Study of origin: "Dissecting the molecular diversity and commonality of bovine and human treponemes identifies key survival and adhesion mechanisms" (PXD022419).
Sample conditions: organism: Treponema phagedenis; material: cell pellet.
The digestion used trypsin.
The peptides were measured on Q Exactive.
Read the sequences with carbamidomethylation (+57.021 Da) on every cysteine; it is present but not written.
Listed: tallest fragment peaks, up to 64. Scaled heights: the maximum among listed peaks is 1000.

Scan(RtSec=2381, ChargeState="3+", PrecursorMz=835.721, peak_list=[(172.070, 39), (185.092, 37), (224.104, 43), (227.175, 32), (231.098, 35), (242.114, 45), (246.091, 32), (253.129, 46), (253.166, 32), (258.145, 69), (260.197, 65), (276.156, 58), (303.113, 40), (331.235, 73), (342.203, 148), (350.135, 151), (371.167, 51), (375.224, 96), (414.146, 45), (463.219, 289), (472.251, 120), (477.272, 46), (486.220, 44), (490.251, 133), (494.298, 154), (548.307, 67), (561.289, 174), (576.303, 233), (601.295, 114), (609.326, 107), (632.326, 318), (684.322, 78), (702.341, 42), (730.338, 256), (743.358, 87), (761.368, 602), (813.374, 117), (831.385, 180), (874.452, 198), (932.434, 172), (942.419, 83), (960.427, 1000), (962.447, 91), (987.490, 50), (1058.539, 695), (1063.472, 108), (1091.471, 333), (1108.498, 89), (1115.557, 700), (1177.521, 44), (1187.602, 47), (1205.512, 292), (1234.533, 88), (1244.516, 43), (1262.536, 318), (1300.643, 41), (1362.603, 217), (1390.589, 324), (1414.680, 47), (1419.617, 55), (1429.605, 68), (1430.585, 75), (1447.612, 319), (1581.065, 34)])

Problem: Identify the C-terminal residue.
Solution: That is lysine (K).

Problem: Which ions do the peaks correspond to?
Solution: y2 +EK (276.16), y3 +V (375.22), y4 +D (490.25), y5 +A (561.29), y6 +A (632.33), y7 +E (761.37), y8 +I (874.45), y10 +PS (1058.54), y11 +G (1115.56), y13 +GQ (1300.64), y14 +N (1414.68), b4 (472.25), b5 +E (601.30), b6 +E (730.34), b7 +T (831.39), b8 +E (960.43), b9 +M (1091.47), b10 +N (1205.51), b11 +G (1262.54), b12 +Q (1390.59), b13 +G (1447.61), y2-H2O (258.15), y7-H2O (743.36), b2-NH3 (253.17), b7-H2O (813.37), b8-H2O (942.42), b11-H2O (1244.52), b13-H2O (1429.61), b13-NH3 (1430.59), a6 (702.34), a8 (932.43), a9 (1063.47), a10 (1177.52), a11 (1234.53), a12 (1362.60), a13 (1419.62), int. NG (172.07), int. PS (185.09), int. GPS-H2O (224.10), int. ET (231.10), int. GPS (242.11), int. MN (246.09), int. MNG (303.11)

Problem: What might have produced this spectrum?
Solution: {"LRSDEETEMNGQGPSIEAADVEK": 0.99}

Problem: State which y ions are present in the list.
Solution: y2, y3, y4, y5, y6, y7, y8, y10, y11, y13 and y14.